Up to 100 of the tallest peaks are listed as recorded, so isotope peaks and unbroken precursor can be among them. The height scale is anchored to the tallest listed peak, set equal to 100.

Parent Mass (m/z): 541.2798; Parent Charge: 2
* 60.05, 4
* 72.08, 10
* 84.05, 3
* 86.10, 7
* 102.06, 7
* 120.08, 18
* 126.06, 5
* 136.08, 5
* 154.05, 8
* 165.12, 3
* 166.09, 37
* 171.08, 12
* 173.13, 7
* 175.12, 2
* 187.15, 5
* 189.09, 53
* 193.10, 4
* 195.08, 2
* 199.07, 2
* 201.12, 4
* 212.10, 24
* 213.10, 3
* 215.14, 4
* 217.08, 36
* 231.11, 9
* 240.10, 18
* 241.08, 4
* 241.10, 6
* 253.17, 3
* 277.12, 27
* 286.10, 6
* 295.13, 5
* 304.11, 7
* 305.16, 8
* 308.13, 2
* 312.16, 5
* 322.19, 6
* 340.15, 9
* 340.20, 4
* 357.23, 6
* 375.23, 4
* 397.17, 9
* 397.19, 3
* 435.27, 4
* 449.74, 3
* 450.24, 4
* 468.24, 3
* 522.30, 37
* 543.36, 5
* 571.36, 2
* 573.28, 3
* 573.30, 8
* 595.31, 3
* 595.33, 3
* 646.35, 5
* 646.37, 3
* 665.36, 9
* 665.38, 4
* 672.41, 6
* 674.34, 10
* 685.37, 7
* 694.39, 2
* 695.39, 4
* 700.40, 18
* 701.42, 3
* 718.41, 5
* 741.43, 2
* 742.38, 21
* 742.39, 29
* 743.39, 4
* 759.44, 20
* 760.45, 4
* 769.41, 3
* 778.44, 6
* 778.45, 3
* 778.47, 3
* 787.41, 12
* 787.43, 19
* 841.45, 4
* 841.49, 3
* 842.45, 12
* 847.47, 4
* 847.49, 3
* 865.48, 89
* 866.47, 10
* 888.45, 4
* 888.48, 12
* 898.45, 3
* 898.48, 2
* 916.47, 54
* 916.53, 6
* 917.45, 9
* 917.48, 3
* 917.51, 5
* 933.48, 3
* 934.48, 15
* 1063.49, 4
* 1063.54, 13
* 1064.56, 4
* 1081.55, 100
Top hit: SESLRTLEF, confident
Chemical formula: C47H76N12O17; Mass error: -0.1 ppm; Bonds covered: 7 of 8; Protein's organism: Homo sapiens; Measured neutral mass: 1080.545 Da; Order not fixed by the main ion series: S1-E2
Assignments: Imm-L/I = 86.10, Imm-E = 102.06, Imm-F = 120.08, y(1) = 166.09, a(2) = 189.09, b(2)-H2O = 199.07, b(2) = 217.08, y(2)-H2O = 277.12, b(3)-H2O = 286.10, y(2) = 295.13, b(3) = 304.11, SLR internal = 357.23, b(8)-H2O++ = 449.74, b(5) = 573.30, a(6) = 646.35, y(5) = 665.36, b(6) = 674.34, a(7) = 759.44, b(7)-H2O = 769.41, y(6) = 778.45, b(7) = 787.43, y(7)-H2O = 847.47, y(7) = 865.48, a(8) = 888.48, b(8)-H2O = 898.45, b(8) = 916.47, b(8) iso1 = 917.48, parent = 1081.55

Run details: The sample analysed here came from Homo sapiens. Non-denaturing cell lysis, MHC class I immunoaffinity purification with pan-HLA class I antibody W6/32, acid elution of peptides, fractionation into 9 peptide pools per line; DDA on a SCIEX TripleTOF 5600+. Sample conditions: strain: LCL 721.220; material: B-lymphoblast cell line; genotype: HLA-B*44:05 W147A mutant with tapasin; extract: MHC class I immunoaffinity purified peptides, acid eluted; fraction: 1. Proteolytic digestion was not part of the sample preparation. Which instrument? TripleTOF 5600.